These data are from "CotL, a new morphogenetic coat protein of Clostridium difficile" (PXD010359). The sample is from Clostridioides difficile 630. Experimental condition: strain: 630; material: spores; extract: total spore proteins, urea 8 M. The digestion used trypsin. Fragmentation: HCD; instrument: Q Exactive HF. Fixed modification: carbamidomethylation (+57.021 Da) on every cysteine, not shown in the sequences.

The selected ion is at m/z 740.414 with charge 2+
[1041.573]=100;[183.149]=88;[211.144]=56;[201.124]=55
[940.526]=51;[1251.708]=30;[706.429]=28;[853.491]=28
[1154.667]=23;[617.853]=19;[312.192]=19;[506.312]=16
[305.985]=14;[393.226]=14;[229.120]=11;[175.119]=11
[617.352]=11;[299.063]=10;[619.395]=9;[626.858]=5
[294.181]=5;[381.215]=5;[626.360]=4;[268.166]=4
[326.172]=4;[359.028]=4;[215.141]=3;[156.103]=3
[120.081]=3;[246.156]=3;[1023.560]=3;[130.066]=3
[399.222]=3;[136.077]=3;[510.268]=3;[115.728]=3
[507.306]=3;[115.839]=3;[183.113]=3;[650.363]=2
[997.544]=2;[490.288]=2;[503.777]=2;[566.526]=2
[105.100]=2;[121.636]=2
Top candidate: DIPLTSFSILFAR (confidence 0.99)
Theoretical neutral mass: 1478.8133 Da
Protein match: ATP/GTP-binding protein (CD630_21540, Q185U1)
Residues the ladder does not order: D1-I2
What each peak is:
[1041.573]=100 <y9+>;[183.149]=88 <int IP-CO>;[211.144]=56 <int IP>;[201.124]=55 <a2+>
[940.526]=51 <y8+>;[1251.708]=30 <y11+>;[706.429]=28 <y6+>;[853.491]=28 <y7+>
[1154.667]=23 <y10+>;[617.853]=19 <y11-NH3++>;[312.192]=19 <int PLT>;[506.312]=16 <y4+>
[305.985]=14 <?>;[393.226]=14 <y3+>;[229.120]=11 <b2+>;[175.119]=11 <y1+>
[617.352]=11 <y11-H2O++>;[299.063]=10 <?>;[619.395]=9 <y5+>;[626.858]=5 <y11++ iso1>
[294.181]=5 <int PLT-H2O>;[381.215]=5 <?>;[626.360]=4 <y11++>;[268.166]=4 <?>
[326.172]=4 <b3+>;[359.028]=4 <?>;[215.141]=3 <int LT>;[156.103]=3 <?>
[120.081]=3 <F immonium>;[246.156]=3 <y2+>;[1023.560]=3 <y9-H2O+>;[130.066]=3 <?>
[399.222]=3 <int PLTS>;[136.077]=3 <?>;[510.268]=3 <?>;[115.728]=3 <?>
[507.306]=3 <?>;[115.839]=3 <?>;[183.113]=3 <?>;[650.363]=2 <?>
[997.544]=2 <?>;[490.288]=2 <?>;[503.777]=2 <?>;[566.526]=2 <?>
[105.100]=2 <?>;[121.636]=2 <?>